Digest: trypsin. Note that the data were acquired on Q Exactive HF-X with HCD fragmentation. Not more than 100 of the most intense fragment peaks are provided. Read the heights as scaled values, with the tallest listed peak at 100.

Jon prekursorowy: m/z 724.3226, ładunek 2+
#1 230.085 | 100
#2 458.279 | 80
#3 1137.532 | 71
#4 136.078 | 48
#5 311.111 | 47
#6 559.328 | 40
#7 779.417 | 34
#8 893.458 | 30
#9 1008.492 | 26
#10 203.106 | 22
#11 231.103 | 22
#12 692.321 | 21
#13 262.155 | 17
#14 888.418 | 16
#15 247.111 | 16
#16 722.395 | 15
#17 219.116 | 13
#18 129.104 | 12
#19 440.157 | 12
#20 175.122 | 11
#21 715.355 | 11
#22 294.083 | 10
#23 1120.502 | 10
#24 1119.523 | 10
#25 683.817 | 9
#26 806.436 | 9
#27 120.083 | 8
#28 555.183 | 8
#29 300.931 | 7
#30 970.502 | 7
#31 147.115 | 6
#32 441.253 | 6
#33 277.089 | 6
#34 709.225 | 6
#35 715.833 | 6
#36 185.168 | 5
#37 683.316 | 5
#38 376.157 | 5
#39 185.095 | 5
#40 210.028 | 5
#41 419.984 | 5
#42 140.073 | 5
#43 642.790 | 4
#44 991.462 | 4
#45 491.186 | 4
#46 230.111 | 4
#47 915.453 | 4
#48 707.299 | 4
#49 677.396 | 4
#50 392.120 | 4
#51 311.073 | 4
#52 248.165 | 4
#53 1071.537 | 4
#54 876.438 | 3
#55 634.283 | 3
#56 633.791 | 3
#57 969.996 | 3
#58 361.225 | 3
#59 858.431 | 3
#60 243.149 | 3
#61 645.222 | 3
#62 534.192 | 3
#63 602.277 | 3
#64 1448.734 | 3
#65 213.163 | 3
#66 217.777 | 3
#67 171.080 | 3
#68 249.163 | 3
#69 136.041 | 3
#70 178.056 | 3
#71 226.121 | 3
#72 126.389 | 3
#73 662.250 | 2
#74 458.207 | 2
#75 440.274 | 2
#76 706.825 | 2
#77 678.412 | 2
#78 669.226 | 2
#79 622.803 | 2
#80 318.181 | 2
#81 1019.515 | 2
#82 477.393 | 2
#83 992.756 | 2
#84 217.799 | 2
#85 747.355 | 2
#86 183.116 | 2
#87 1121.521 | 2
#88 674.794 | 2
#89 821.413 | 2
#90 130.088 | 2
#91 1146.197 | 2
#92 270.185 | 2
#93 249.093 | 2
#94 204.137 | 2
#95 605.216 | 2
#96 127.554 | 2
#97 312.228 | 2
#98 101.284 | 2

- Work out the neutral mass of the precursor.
  Applying (m/z − 1.00728) × 2 yields 1446.631 Da.

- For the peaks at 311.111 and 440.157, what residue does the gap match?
  That is a gap of 129.046, so it matches glutamate (E) (residue mass 129.043).

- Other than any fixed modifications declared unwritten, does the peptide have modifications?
  Yes. Modification list: oxidation on M2.

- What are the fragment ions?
  136.078 = imm Y, 175.122 = y1+, 247.111 = b2-CH4SO+, 249.093 = internal M[Oxidation]E-CO, 262.155 = y2+, 277.089 = internal M[Oxidation]E, 311.111 = b2+, 361.225 = y3+, 376.157 = b3-CH4SO+, 392.120 = internal M[Oxidation]ED, 440.157 = b3+, 441.253 = y4-NH3+, 458.279 = y4+, 491.186 = b4-CH4SO+, 555.183 = b4+, 559.328 = y5+, 633.791 = y11-H2O++, 642.790 = y11++, 662.250 = b6-CH4SO+, 669.226 = b5+, 692.321 = prec-CH4SO++, 709.225 = b6-NH3+, 722.395 = y6+, 779.417 = y7+, 876.438 = y8-NH3+, 893.458 = y8+, 991.462 = y9-NH3+, 1008.492 = y9+, 1119.523 = y10-H2O+, 1120.502 = y10-NH3+, 1137.532 = y10+

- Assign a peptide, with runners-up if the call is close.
  YM[Oxidation]EDNGYTPVSR
Confidence in the match: very strong